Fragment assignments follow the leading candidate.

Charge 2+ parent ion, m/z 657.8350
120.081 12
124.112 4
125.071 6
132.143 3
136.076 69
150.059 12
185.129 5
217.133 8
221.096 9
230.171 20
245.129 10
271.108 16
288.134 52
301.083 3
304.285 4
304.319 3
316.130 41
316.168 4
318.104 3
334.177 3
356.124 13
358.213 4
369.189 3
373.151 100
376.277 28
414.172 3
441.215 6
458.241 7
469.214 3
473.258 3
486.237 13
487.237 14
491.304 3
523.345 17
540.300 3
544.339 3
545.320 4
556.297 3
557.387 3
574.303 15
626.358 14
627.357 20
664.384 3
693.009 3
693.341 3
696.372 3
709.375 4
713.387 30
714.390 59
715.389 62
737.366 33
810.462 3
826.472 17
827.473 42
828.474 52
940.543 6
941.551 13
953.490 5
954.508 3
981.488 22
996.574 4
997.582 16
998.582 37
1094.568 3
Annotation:
- Imm-F, 120.081
- Imm-Y, 136.076
- y1, 150.059
- y2, 221.096
- whole tag, 230.171
- y3-H2O, 316.168
- y3, 334.177
- b2, 473.258
- b3-H2O, 556.297
- b3, 574.303
- a4, 709.375
- b4, 737.366
- a6, 953.490
- b6, 981.488
- b7, 1094.568
Possible peptides:
1) (tmt)-ENTYPFLAM: medium
Observed mass: 1313.655 Da

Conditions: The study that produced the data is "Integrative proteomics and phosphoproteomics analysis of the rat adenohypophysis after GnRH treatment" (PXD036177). The origin of the sample is Rattus norvegicus. Sample conditions: material: adenohypophysis; multiplexed conditions: negative control and GnRH (gonadorelin) treated. The protease used was trypsin. Peptides were fragmented with HCD and the spectra were recorded on Q Exactive HF.